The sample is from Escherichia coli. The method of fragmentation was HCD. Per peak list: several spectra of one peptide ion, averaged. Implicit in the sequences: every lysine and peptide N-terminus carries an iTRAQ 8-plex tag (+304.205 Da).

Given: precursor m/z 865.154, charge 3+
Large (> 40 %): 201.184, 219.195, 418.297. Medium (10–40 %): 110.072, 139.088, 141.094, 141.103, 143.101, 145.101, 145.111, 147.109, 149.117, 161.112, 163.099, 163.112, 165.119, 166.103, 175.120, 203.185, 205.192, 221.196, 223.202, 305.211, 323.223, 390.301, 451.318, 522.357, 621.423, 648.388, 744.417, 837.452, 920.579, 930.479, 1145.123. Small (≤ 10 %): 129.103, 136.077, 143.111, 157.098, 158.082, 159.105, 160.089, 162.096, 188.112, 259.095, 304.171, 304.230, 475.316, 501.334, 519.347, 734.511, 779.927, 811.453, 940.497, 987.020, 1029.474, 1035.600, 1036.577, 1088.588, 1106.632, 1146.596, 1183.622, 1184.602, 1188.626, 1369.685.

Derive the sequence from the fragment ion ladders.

Neutral precursor mass: 2592.440 Da, from m/z 865.154 at charge 3+.

Stepping through the y ions from the C-terminus, beginning from water plus a proton (19.018):
y1 451.318: +432.300 = K(+304.21)
y2 522.357: +71.039 = A
y3 621.423: +99.066 = V
y4 734.511: +113.088 = L/I
y? 920.579: +186.068 = a gap that could be W, or A + D, or E + G
y? 1035.600: +115.021 = a gap consistent with D
y? 1106.632: +71.032 = A
Subtracting the last y ion from MH+: 1486.82 = a gap, not read here

b ladder from the N-terminus, baseline proton = 1.007:
b1 418.297: +417.290 = L/I with the terminal +304.21
b2 519.347: +101.050 = T
b3 648.388: +129.041 = E
b4 811.453: +163.065 = Y
b5 940.497: +129.044 = E

Across the two ladders, b 940.497 to the complement of y 1106.632: 547.33 = a gap that could be D + K(+304.21)

So far the sequence reads LTEYE[547.33]A[115.021][186.068]LVAK, with masses in place of the unread parts. Leu and Ile weigh the same, so both are written L.

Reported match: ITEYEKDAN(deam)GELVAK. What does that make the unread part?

The gap of 547.33 is K(itraq8)D, calculated 547.327.
The gap of 115.021 is N(deam), calculated 115.027.
The gap of 186.068 is GE, calculated 186.064.
Peptide mass: 2592.441 Da (calculated).

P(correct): 0.99
Peaks accounted for: Y immonium 136.077, tag ion 305.211, a1 390.301, b1 418.297, y1 451.318, b2-18 501.334, b2 519.347, y2 522.357, y3 621.423, b3 648.388, y4 734.511, b7^2 744.417, b8^2 779.927, b4 811.453, b9^2 837.452, y6 920.579, b11^2 930.479, b5 940.497, b12^2 987.020, y7 1035.600, y14^2 1088.588, y8 1106.632